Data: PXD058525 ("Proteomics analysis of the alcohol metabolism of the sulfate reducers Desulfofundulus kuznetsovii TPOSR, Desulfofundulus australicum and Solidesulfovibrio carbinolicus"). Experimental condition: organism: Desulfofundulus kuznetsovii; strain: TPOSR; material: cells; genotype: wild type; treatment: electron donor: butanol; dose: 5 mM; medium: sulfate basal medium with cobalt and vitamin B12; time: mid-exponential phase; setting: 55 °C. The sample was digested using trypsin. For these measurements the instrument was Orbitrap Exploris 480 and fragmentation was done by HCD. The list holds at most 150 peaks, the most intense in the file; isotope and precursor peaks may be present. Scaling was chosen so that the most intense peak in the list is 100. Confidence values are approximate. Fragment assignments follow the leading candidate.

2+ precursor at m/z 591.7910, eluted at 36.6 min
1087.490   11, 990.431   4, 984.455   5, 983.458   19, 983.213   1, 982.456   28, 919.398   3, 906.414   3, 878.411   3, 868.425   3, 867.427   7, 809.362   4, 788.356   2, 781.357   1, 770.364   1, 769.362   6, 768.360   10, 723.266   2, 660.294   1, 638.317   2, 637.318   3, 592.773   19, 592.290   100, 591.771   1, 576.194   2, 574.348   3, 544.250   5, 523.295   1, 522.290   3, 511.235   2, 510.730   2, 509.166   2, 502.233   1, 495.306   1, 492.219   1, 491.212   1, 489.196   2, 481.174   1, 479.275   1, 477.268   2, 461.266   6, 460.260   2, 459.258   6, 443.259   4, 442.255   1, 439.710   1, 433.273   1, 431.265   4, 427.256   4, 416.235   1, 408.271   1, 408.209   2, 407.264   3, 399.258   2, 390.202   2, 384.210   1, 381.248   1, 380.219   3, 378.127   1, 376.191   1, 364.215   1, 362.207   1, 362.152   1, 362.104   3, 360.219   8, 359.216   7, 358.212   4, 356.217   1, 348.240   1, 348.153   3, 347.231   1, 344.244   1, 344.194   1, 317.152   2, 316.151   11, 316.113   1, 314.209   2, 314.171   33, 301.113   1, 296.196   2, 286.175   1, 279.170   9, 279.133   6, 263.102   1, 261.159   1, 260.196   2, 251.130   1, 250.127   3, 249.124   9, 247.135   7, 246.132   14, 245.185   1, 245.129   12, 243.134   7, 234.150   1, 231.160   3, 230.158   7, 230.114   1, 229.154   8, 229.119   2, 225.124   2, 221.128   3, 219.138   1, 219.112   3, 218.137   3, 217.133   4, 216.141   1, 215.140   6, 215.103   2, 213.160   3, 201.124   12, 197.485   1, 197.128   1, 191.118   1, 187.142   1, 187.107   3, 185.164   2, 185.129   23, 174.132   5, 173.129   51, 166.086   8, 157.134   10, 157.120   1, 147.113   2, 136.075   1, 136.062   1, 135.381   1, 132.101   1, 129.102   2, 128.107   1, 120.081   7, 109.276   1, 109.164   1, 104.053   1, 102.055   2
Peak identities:
| m/z | ion |
|---|---|
| 147.113 | y1 +K |
| 260.196 | y2 +L |
| 407.264 | y3 +F |
| 522.290 | y4 +D |
| 637.318 | y5 +D |
| 768.360 | y6 +M |
| 867.427 | y7 +V |
| 982.456 | y8 +D |
| 201.124 | b2 +SI |
| 316.151 | b3 +D |
| 129.102 | y1-18 |
| 173.129 | a2 |
| 362.104 | internal MDD |
| 378.127 | internal DDF |
| 491.212 | internal DDFL |
| 509.166 | internal MDDF |
| 104.053 | imm M |
| 120.081 | imm F |
| 174.132 | a2 isotope |
| 317.152 | b3 isotope |
| 408.271 | y3 isotope |
| 523.295 | y4 isotope |
| 638.317 | y5 isotope |
| 769.362 | y6 isotope |
| 770.364 | y6 2nd isotope |
| 868.425 | y7 isotope |
| 983.458 | y8 isotope |
| 984.455 | y8 2nd isotope |
What it could be: {"SIDVMDDFLK": "confident, 99%"}
Molecular formula: C52H83N11O18S
Precursor error: +3.1 ppm
Matched intensity: 29%
Bonds covered: 8 of 9
From protein: Uncharacterized protein (SAMN02745219_03056, A0A1M6L4V5)
Residues: 85-94
Neutral mass: 1181.567 Da
Order not shown by the fragments: S1-I2